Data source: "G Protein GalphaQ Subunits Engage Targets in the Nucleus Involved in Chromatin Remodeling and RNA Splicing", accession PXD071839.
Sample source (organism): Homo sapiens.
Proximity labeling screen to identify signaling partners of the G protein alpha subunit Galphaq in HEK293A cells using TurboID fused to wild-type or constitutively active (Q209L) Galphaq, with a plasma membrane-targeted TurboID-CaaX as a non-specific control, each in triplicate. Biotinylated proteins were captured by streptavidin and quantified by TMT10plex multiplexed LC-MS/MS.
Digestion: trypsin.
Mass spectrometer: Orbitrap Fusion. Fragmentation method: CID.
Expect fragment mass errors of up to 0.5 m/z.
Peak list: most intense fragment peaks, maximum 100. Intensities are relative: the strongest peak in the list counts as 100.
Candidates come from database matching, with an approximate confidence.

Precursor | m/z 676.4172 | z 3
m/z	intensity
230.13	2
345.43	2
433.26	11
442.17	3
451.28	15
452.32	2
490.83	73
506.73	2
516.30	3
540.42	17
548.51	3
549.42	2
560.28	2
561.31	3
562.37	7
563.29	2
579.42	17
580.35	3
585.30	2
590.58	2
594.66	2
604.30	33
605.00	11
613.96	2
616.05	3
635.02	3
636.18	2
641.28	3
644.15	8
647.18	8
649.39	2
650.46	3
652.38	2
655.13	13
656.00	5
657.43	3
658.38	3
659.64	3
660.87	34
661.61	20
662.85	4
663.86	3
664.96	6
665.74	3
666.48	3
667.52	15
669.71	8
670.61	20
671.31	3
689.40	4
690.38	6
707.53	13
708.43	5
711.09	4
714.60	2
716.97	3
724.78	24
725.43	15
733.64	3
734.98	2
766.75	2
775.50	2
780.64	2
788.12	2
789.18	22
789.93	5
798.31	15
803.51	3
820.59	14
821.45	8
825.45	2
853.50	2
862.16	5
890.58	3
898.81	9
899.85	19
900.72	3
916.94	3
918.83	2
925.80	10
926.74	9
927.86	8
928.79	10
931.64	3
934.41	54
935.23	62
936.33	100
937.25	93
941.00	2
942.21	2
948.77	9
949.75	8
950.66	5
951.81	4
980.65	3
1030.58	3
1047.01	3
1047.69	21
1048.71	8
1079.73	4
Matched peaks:
490.83 b3^2
660.87 b6^2
604.30 b5^2
724.78 b7^2
789.18 b8^2 or y8-18^2
1047.69 y6
670.61 parent-18^3
579.42 y2
540.42 b4^2
451.28 y1
798.31 y8^2
820.59 y4
707.53 y3
433.26 b1
821.45 y4+i
1048.71 y6+i
562.37 y2-17
708.43 y3+i
1079.73 b4
580.35 y2+i
980.65 b3
452.32 y1+i
563.29 y2-17+i
First choice: (tmtpro)-QK(tmtpro)DVQLQQK(tmtpro) (prob. 0.99)
PTMs: a TMTpro tag on the N-terminus, a TMTpro tag on K2 and a TMTpro tag on K9
Formula: C71[13C]21H158N18[15N]6O25
Theoretical neutral mass: 2026.2357 Da
Precursor error: -2.9 ppm
Share of listed intensity explained: 36%
Bonds covered: 7 of 8
From protein: Golgin subfamily B member 1 (GOLGB1, Q14789)
Taxon: Homo sapiens
Observed mass: 2026.230 Da
Order not fixed by the main ion series: K2-D3